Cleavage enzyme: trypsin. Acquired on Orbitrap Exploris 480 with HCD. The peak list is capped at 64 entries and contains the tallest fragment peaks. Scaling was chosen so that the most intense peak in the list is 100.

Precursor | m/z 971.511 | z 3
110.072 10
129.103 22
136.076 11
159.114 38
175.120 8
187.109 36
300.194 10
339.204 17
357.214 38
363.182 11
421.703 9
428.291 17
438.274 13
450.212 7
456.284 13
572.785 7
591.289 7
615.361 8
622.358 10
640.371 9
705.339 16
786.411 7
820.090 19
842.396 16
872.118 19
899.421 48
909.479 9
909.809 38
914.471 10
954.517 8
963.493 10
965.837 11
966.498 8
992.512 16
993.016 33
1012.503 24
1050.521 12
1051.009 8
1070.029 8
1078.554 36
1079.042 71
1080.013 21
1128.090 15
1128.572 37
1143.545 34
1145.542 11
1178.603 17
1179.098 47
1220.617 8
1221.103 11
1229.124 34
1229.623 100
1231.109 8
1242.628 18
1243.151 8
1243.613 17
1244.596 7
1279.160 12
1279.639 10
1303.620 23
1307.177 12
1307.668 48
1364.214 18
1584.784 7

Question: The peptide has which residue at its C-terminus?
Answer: R (arginine).

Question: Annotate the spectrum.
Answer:
110.072	imm(H)
159.114	a2
175.120	y1
187.109	b2
300.194	b3
339.204	b4-H2O
357.214	b4
363.182	y3
421.703	y7++
428.291	a5
438.274	b5-H2O
450.212	y8++
456.284	b5
591.289	y5
640.371	b7-H2O
705.339	y6
842.396	y7
899.421	y8
909.479	y26+++
965.837	prec-NH3+++
992.512	y18++
993.016	y18++ iso1
1012.503	y9
1070.029	y20-NH3++
1078.554	y20++
1143.545	y10
1178.603	y22++
1179.098	y22++ iso1
1220.617	y23-NH3++
1229.124	y23++
1242.628	y11
1307.177	y25++
1584.784	y14

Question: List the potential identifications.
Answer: {"SVLGVTTVGDGTKIDNLVMLGHNVEMGR": 0.99}